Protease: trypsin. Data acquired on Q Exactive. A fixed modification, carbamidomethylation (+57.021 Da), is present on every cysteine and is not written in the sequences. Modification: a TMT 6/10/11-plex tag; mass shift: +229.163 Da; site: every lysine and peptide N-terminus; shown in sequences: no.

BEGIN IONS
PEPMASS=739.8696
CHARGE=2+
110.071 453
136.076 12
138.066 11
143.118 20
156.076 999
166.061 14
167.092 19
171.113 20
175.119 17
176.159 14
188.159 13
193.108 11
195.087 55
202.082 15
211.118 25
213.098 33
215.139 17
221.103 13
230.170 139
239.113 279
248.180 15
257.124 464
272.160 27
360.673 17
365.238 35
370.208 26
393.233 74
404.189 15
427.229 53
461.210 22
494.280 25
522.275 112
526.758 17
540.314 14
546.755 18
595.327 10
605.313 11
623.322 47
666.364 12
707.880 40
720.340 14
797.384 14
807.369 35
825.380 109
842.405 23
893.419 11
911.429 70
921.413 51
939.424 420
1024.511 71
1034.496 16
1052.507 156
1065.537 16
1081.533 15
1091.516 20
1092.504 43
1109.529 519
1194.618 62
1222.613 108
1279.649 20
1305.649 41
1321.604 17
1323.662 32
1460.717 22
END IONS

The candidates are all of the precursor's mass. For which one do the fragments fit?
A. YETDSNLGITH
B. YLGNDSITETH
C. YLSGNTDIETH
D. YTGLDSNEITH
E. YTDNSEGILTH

Answer: A (YETDSNLGITH). How many b and y ions match? 14 for A, 5 for B, 5 for C, 8 for D and 10 for E.

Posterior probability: 99%
Matched peaks: y1 156.076, y2 257.124, y3 370.208, y4 427.229, y5 540.314, b1 393.233, b2 522.275, b3 623.322, b5 825.380, b6 939.424, b7 1052.507, b8 1109.529, b9 1222.613, b10 1323.662, y1-H2O 138.066, y2-H2O 239.113, b3-H2O 605.313, b4-H2O 720.340, b5-H2O 807.369, b6-H2O 921.413, b7-H2O 1034.496, b8-H2O 1091.516, b8-NH3 1092.504, b10-H2O 1305.649, a1 365.238, a2 494.280, a3 595.327, a5 797.384, a6 911.429, a7 1024.511, a8 1081.533, a9 1194.618, LG-CO internal 143.118, LG internal 171.113, SN internal 202.082, IT internal 215.139, GIT internal 272.160, imm H 110.071, imm Y 136.076, intact tag 230.170